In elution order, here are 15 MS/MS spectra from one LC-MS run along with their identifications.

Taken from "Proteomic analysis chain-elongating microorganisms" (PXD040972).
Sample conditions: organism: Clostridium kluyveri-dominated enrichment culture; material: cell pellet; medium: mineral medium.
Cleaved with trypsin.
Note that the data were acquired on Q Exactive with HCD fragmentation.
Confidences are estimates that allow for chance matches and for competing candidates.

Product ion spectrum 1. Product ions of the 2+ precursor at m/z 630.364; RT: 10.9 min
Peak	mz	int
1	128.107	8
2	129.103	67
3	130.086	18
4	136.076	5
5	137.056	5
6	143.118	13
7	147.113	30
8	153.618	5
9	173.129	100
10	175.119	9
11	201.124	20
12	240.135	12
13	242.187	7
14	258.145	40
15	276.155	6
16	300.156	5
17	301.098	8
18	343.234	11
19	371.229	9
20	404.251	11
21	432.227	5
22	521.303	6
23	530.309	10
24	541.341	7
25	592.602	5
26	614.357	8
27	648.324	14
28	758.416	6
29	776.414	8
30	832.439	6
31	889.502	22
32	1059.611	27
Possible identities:
#1 TVGILKEDKEK, probability 99%
Modified residues: none; Explained intensity: 83%
Fragment ions:
mz,ion
147.113,y1
276.155,y2
404.251,y3
648.324,y5
776.414,y6
889.502,y7
1059.611,y9
530.309,y9 2+
201.124,b2
258.145,b3
371.229,b4
129.103,y1-H2O
130.086,y1-NH3
758.416,y6-H2O
521.303,y9-H2O 2+
240.135,b3-H2O
173.129,a2
343.234,a4
242.187,int LK

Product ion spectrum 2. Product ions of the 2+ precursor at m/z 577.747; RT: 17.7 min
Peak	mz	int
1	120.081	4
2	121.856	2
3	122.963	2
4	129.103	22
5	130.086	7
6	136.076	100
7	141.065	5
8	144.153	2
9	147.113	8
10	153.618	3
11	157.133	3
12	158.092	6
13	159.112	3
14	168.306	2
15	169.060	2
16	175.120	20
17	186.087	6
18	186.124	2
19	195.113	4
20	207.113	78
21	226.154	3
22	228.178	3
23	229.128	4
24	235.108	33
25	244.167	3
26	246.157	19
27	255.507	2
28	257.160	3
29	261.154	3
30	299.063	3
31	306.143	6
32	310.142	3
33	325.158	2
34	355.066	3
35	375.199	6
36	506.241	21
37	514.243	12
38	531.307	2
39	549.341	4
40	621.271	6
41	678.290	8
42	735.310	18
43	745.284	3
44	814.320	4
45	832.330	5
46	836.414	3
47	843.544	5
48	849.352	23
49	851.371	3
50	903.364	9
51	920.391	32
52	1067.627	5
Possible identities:
#1 AYANGGDMEAR, probability 99%
Modified residues: none; Explained intensity: 74%
Fragment ions:
mz,ion
175.120,y1
246.157,y2
375.199,y3
506.241,y4
621.271,y5
678.290,y6
735.310,y7
849.352,y8
920.391,y9
235.108,b2
306.143,b3
158.092,y1-NH3
229.128,y2-NH3
832.330,y8-NH3
903.364,y9-NH3
207.113,a2
186.087,int AN
136.076,immonium Y

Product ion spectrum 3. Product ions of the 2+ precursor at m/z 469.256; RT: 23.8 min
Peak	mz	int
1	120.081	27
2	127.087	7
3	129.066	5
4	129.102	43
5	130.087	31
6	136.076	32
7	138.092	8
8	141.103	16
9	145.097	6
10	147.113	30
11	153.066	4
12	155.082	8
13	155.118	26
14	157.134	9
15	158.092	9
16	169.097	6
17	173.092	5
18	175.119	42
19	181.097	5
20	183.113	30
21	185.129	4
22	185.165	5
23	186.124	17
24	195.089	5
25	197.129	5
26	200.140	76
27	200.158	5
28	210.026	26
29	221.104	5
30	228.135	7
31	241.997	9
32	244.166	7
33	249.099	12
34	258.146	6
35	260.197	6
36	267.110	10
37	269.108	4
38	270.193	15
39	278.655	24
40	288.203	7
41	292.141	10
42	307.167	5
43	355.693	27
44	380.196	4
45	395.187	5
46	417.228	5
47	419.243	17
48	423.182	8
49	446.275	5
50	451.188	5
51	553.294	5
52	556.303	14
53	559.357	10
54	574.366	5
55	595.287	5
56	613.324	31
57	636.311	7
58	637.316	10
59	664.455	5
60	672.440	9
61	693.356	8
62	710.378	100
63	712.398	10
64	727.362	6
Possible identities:
#1 NLPGHMLR, probability 99%
Modified residues: none; Explained intensity: 46%
Fragment ions:
mz,ion
175.119,y1
288.203,y2
419.243,y3
556.303,y4
278.655,y4 2+
613.324,y5
307.167,y5 2+
710.378,y6
355.693,y6 2+
228.135,b2
158.092,y1-NH3
270.193,y2-H2O
693.356,y6-NH3
200.140,a2
127.087,int PG-CO
155.082,int PG
195.089,int GH
269.108,int HM
292.141,int PGH
423.182,int PGHM

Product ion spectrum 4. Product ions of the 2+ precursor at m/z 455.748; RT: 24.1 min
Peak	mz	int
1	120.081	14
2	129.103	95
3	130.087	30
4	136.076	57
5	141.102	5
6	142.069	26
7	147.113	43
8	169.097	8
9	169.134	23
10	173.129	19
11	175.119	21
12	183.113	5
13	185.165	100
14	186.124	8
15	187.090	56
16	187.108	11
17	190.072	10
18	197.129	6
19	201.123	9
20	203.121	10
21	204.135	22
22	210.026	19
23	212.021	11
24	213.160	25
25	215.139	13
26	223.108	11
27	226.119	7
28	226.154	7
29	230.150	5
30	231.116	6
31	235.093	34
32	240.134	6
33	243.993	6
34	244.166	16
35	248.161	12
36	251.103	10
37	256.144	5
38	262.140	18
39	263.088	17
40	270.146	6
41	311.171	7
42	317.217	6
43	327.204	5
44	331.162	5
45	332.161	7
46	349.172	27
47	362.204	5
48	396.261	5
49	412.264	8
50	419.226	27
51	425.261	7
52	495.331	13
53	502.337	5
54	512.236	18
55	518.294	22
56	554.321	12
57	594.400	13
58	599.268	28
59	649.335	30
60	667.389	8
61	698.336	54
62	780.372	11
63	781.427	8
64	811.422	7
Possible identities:
#1 VIVSYSDK, probability 99%
Modified residues: none; Explained intensity: 44%
Fragment ions:
mz,ion
147.113,y1
262.140,y2
349.172,y3
512.236,y4
599.268,y5
698.336,y6
811.422,y7
213.160,b2
129.103,y1-H2O
130.087,y1-NH3
331.162,y3-H2O
185.165,a2
136.076,immonium Y

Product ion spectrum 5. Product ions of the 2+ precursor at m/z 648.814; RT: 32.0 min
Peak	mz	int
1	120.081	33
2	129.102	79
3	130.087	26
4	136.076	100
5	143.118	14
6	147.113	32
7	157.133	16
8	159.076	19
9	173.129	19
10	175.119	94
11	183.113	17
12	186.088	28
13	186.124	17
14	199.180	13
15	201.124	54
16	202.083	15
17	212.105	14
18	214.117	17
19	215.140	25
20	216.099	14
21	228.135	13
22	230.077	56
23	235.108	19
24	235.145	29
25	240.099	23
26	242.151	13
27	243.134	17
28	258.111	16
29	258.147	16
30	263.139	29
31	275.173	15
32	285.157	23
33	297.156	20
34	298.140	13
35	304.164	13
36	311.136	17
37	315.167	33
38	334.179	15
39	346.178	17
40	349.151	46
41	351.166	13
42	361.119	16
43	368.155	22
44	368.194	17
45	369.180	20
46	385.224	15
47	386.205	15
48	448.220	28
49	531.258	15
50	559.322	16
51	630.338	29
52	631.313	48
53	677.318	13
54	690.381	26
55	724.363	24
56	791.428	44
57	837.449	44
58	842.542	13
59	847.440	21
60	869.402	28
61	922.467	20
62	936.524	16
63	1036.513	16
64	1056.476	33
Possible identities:
#1 DNMVIYKEER, probability 98%
Modified residues: none; Explained intensity: 23%
Fragment ions:
mz,ion
175.119,y1
304.164,y2
724.363,y5
837.449,y6
936.524,y7
230.077,b2
361.119,b3
202.083,a2
136.076,immonium Y

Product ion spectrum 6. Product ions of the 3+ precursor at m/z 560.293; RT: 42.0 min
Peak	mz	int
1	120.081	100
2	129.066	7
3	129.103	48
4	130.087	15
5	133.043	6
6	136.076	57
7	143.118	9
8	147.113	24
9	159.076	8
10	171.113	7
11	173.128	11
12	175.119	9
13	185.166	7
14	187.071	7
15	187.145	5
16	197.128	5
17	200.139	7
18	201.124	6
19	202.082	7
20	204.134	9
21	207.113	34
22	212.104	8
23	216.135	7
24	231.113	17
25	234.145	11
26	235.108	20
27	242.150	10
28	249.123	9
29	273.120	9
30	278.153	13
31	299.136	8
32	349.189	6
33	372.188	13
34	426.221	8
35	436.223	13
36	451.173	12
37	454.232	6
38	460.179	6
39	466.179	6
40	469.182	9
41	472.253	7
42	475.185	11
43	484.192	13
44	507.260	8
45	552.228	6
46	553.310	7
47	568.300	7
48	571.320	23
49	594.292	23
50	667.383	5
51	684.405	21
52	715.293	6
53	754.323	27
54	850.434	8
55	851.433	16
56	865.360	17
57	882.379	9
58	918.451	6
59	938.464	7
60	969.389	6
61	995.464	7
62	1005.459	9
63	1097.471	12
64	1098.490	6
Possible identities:
#1 AKNSAVILQC(+57.02)SASAMK, probability 99%
Modified residues: carbamidomethylation on C10; Explained intensity: 36%
Fragment ions:
mz,ion
147.113,y1
278.153,y2
349.189,y3
436.223,y4
507.260,y5
594.292,y6
754.323,y7
882.379,y8
995.464,y9
200.139,b2
472.253,b5
571.320,b6
684.405,b7
129.103,y1-H2O
130.087,y1-NH3
865.360,y8-NH3
553.310,b6-H2O
667.383,b7-NH3
273.120,int NSA
372.188,int NSAV
133.043,immonium C(cam)

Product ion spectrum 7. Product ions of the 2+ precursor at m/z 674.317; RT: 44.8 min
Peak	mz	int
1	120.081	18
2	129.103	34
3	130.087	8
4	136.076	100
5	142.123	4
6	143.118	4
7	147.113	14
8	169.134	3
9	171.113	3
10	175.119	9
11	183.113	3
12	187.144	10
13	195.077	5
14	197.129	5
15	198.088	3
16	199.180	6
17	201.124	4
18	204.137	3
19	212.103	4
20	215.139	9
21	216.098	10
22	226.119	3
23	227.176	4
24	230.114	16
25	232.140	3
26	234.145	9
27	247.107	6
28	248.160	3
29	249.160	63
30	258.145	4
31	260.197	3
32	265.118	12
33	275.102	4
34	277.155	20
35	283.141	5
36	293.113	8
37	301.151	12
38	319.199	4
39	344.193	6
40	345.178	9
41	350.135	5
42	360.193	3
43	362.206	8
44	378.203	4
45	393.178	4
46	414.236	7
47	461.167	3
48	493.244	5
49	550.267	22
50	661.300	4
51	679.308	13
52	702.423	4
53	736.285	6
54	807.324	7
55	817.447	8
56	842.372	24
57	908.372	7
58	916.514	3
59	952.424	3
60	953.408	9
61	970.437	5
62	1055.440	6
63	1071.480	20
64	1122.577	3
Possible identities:
#1 YLTQYEGMQSK, probability 99%
Modified residues: none; Explained intensity: 74%
Fragment ions:
mz,ion
147.113,y1
234.145,y2
362.206,y3
493.244,y4
550.267,y5
679.308,y6
842.372,y7
970.437,y8
1071.480,y9
277.155,b2
378.203,b3
129.103,y1-H2O
130.087,y1-NH3
344.193,y3-H2O
345.178,y3-NH3
661.300,y6-H2O
952.424,y8-H2O
953.408,y8-NH3
360.193,b3-H2O
249.160,a2
187.144,int LT-CO
197.129,int LT-H2O
198.088,int QS-H2O
212.103,int TQ-H2O
215.139,int LT
216.098,int QS
230.114,int TQ
265.118,int YE-CO
275.102,int YE-H2O
293.113,int YE
350.135,int YEG
393.178,int TQY
136.076,immonium Y

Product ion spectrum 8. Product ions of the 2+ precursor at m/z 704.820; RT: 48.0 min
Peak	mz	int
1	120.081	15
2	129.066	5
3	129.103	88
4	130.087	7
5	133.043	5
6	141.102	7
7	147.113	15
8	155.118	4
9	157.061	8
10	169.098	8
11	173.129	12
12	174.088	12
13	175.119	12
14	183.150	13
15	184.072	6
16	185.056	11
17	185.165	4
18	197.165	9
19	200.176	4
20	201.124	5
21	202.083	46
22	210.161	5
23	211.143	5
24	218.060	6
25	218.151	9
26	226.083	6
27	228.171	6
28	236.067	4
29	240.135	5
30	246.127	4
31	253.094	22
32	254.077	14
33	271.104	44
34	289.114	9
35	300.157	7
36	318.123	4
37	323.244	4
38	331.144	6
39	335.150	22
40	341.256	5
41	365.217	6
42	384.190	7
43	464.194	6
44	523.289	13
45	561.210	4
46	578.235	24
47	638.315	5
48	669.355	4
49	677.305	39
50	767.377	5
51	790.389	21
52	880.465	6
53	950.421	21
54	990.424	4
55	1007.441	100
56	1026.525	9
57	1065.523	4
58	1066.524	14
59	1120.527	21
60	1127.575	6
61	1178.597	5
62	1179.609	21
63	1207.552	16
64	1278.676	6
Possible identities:
#1 NSSIGC(+57.02)IVNEC(+57.02)R, probability 99%
Modified residues: carbamidomethylation on C6 and carbamidomethylation on C11; Explained intensity: 54%
Fragment ions:
mz,ion
175.119,y1
335.150,y2
464.194,y3
578.235,y4
677.305,y5
790.389,y6
950.421,y7
1007.441,y8
1120.527,y9
1207.552,y10
202.083,b2
289.114,b3
318.123,y2-NH3
561.210,y4-NH3
990.424,y8-NH3
184.072,b2-H2O
185.056,b2-NH3
271.104,b3-H2O
384.190,b4-H2O
174.088,a2
173.129,int SI-CO
201.124,int SI
218.060,int GC(+57.02)
331.144,int IGC(+57.02)
133.043,immonium C(cam)

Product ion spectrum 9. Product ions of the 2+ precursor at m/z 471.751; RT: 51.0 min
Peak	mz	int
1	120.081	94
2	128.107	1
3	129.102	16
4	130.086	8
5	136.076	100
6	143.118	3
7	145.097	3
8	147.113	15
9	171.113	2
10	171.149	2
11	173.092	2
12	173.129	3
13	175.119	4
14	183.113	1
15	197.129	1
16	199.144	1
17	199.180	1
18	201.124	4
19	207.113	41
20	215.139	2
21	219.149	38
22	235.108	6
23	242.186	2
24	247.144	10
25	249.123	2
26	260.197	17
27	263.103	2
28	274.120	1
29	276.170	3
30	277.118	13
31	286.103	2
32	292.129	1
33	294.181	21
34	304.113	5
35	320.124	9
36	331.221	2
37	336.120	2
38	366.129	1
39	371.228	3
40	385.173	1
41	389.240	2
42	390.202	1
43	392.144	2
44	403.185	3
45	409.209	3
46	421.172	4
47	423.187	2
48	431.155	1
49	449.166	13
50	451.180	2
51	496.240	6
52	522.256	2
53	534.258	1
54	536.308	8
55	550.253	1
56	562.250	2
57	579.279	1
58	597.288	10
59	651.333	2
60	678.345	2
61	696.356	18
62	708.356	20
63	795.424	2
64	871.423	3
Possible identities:
#1 FVVTSDFK, probability 99%
Modified residues: none; Explained intensity: 49%
Fragment ions:
mz,ion
147.113,y1
294.181,y2
409.209,y3
496.240,y4
597.288,y5
696.356,y6
795.424,y7
247.144,b2
129.102,y1-H2O
130.086,y1-NH3
276.170,y2-H2O
579.279,y5-H2O
678.345,y6-H2O
219.149,a2
171.149,int VV-CO
173.129,int VT-CO
183.113,int VT-H2O
199.144,int VV
201.124,int VT
263.103,int DF
286.103,int TSD-H2O
304.113,int TSD
403.185,int VTSD
451.180,int TSDF
120.081,immonium F
Probable co-eluting peptide: AYGDFEIK, 2+, precursor 471.73. Ions: b2 235.108, y2 260.197, b3 292.129, y3 389.240, y4 536.308, y5 651.333, y6 708.356, y7 871.423

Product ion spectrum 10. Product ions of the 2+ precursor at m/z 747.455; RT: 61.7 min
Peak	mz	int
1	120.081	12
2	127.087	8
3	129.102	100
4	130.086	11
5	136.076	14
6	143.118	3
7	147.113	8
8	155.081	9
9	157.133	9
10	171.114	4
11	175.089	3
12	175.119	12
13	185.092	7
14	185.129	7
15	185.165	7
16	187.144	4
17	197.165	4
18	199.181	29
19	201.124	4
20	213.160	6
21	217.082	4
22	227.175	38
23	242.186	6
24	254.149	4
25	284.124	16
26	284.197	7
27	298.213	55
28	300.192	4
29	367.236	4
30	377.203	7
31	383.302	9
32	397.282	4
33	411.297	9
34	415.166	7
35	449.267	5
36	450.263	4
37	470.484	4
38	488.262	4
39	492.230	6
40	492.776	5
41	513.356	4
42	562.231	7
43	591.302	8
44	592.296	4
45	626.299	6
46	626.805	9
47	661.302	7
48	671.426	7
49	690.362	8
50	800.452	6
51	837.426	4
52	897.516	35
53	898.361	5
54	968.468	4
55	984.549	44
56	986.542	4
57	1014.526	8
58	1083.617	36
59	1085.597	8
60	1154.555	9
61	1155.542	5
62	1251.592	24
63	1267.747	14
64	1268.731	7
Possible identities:
#1 LIAIVSPESAPIKR, probability 99%
Modified residues: none; Explained intensity: 49%
Fragment ions:
mz,ion
175.119,y1
513.356,y4
671.426,y6
897.516,y8
449.267,y8 2+
984.549,y9
492.776,y9 2+
1083.617,y10
1267.747,y12
227.175,b2
298.213,b3
411.297,b4
199.181,a2
383.302,a4
157.133,int IA-CO
185.092,int SP
185.129,int IA
185.165,int IV-CO
213.160,int IV
217.082,int ES
284.197,int AIV
300.192,int IVS
397.282,int IAIV
Probable co-eluting peptide: LKPGEMFVVDTEK, 2+, precursor 746.89. Ions: y1 147.113, b2 242.186, y3 377.203, y4 492.230, y5 591.302, y11 1251.592

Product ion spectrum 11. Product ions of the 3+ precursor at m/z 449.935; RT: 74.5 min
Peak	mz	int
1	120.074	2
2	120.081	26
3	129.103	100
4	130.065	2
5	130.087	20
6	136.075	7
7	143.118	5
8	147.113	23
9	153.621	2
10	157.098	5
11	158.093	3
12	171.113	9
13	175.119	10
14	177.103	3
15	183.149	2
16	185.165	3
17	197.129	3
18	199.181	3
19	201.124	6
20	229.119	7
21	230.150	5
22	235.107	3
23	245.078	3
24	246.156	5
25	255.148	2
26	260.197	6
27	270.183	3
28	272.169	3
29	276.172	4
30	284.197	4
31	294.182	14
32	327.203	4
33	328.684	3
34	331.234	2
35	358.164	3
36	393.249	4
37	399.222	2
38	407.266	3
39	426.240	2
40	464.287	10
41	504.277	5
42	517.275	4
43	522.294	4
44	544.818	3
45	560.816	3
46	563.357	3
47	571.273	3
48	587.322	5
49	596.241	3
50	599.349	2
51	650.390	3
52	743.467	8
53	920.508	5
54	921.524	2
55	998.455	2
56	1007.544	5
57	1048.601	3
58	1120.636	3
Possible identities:
#1 VKIDELKDFIK, probability 99%
Modified residues: none; Explained intensity: 52%
Fragment ions:
mz,ion
147.113,y1
260.197,y2
407.266,y3
522.294,y4
650.390,y5
1007.544,y8
504.277,y8 2+
1120.636,y9
560.816,y9 2+
129.103,y1-H2O
130.087,y1-NH3
358.164,int IDE
120.081,immonium F

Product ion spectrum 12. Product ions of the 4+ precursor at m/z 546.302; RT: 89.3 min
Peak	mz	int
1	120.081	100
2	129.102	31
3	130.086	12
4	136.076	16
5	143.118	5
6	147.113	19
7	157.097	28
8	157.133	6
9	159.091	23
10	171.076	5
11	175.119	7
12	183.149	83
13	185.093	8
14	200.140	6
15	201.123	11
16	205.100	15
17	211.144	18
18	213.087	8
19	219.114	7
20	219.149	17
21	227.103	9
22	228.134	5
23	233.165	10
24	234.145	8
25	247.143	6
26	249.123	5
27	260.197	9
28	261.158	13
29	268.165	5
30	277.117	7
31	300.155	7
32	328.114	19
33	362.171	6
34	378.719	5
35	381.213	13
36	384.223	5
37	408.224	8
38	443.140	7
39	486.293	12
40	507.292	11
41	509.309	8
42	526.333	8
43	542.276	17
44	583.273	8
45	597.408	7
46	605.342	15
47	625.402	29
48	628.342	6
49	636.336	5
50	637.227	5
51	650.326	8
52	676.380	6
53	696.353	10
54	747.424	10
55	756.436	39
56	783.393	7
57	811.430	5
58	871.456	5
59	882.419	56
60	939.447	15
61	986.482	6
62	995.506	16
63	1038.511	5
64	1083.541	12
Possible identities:
#1 KLGINVIFVDPDDPENIRK, probability 90%
Modified residues: none; Explained intensity: 38%
Fragment ions:
mz,ion
147.113,y1
756.436,y6
378.719,y6 2+
871.456,y7
986.482,y8
1083.541,y9
542.276,y9 2+
526.333,b5
625.402,b6
129.102,y1-H2O
130.086,y1-NH3
200.140,y3-NH3 2+
509.309,b5-NH3
597.408,a6
328.114,int DPD
362.171,int FVD
384.223,int GINV
443.140,int DPDD
120.081,immonium F

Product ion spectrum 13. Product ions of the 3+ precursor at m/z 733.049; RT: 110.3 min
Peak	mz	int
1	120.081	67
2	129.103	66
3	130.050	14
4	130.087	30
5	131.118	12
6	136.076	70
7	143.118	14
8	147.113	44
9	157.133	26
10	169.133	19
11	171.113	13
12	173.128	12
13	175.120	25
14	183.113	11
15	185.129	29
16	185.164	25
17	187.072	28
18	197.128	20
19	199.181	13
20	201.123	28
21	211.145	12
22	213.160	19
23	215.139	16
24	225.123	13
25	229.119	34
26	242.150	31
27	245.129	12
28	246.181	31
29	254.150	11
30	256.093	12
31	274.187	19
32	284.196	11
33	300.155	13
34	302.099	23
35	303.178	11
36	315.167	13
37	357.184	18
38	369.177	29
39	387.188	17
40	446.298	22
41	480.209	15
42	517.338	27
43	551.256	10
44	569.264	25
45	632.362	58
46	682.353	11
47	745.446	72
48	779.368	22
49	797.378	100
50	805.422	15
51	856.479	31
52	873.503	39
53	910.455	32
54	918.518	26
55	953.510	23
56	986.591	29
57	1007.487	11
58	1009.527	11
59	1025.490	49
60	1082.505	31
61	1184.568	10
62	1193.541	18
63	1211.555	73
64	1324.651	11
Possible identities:
#1 EARPDLDIDGELQLDASLVK, probability 99%
Modified residues: none; Explained intensity: 66%
Fragment ions:
mz,ion
147.113,y1
246.181,y2
446.298,y4
517.338,y5
632.362,y6
745.446,y7
873.503,y8
986.591,y9
357.184,b3
569.264,b5
682.353,b6
797.378,b7
910.455,b8
1025.490,b9
1082.505,b10
1211.555,b11
1324.651,b12
129.103,y1-H2O
130.087,y1-NH3
215.139,y4-NH3 2+
856.479,y8-NH3
551.256,b5-H2O
779.368,b7-H2O
1007.487,b9-H2O
1193.541,b11-H2O
173.128,int SL-CO
183.113,int SL-H2O
185.164,int LV-CO
187.072,int GE
201.123,int SL
213.160,int LV
229.119,int DL
242.150,int LQ
300.155,int GEL
302.099,int DGE
387.188,int LDAS

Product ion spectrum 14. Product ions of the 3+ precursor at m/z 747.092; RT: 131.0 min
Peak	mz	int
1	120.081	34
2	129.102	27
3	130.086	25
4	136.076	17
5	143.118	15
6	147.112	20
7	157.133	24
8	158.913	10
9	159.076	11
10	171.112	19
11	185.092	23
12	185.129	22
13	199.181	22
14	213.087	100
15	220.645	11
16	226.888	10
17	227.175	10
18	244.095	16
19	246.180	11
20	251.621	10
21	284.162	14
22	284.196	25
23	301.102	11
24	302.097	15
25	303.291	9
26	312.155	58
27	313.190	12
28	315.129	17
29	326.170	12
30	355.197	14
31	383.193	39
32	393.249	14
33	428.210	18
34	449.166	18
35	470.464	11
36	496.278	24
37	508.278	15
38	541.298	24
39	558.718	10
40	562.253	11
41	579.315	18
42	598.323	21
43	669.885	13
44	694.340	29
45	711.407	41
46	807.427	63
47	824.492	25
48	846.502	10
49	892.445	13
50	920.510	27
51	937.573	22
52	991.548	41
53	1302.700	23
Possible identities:
#1 VALIDQALIPDVAILDADFVK, probability 99%
Modified residues: none; Explained intensity: 79%
Fragment ions:
mz,ion
147.112,y1
246.180,y2
393.249,y3
508.278,y4
579.315,y5
694.340,y6
807.427,y7
920.510,y8
991.548,y9
496.278,y9 2+
1302.700,y12
171.112,b2
284.196,b3
711.407,b7
824.492,b8
937.573,b9
129.102,y1-H2O
130.086,y1-NH3
143.118,a2
157.133,int AL-CO
185.092,int PD-CO
185.129,int AL
199.181,int LI-CO
213.087,int PD
227.175,int LI
244.095,int DQ
302.097,int DAD
312.155,int PDV
313.190,int QAL
315.129,int DQA
326.170,int IPD
383.193,int PDVA
449.166,int DADF
120.081,immonium F

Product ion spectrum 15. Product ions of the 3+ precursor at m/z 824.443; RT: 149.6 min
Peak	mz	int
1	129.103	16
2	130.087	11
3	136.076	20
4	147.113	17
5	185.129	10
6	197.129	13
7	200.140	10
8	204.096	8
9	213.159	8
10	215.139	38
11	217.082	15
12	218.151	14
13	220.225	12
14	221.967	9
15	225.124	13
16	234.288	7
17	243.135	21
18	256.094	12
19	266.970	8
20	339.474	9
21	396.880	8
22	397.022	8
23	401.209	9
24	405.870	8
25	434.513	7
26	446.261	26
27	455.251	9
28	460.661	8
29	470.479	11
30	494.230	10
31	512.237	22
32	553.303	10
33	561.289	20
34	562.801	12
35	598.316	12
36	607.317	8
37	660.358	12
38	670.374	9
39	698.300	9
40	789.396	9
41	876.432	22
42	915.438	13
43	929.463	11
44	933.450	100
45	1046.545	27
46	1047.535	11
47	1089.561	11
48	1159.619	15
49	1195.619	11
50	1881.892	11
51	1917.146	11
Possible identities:
#1 ELADTLGVELTAVLLGSEVDDLAK, probability 90%
Modified residues: none; Explained intensity: 61%
Fragment ions:
mz,ion
147.113,y1
218.151,y2
446.261,y4
561.289,y5
660.358,y6
789.396,y7
876.432,y8
933.450,y9
1046.545,y10
1159.619,y11
243.135,b2
129.103,y1-H2O
130.087,y1-NH3
200.140,y2-H2O
915.438,y9-H2O
225.124,b2-H2O
512.237,b5-H2O
1195.619,b12-H2O
215.139,a2
185.129,int LA
213.159,int VL
217.082,int DT